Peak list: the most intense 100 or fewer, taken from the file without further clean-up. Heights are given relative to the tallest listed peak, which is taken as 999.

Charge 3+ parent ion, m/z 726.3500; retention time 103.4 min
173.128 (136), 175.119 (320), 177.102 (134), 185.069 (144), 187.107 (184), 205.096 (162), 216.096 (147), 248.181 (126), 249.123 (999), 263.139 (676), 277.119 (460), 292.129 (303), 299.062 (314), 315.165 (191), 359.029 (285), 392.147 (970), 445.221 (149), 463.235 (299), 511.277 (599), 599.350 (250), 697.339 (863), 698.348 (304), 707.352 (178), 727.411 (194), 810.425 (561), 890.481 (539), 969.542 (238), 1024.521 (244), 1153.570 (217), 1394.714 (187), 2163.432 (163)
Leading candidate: FEDVYQLQEDVLGEGAHAR picked at isotope +1, 0.90
PTMs: none; Molecular formula: C95H142N26O33; Protein match: MAP kinase-interacting serine/threonine-protein kinase 2 (MKNK2, Q9HBH9); Location: 79-97; Order not fixed by the main ion series: F1-E2, V4-Q6, L7-Q8, D10-V11, G13-E14, G15-A18
Identified fragments:
249.123,a2+
392.147,b3+
697.339,y7+
263.139,int VY
511.277,y5+
810.425,y8+
277.119,b2+
175.119,y1+
698.348,y7+ M+1
292.129,int YQ
1024.521,y10+
1153.570,y11+
1394.714,y13+

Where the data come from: This sample is of Homo sapiens origin. Conditions of this sample: material: cord blood-derived erythroid cells; method: label-free, Q Exactive. The digest was prepared with trypsin. Note that fragmentation was by HCD.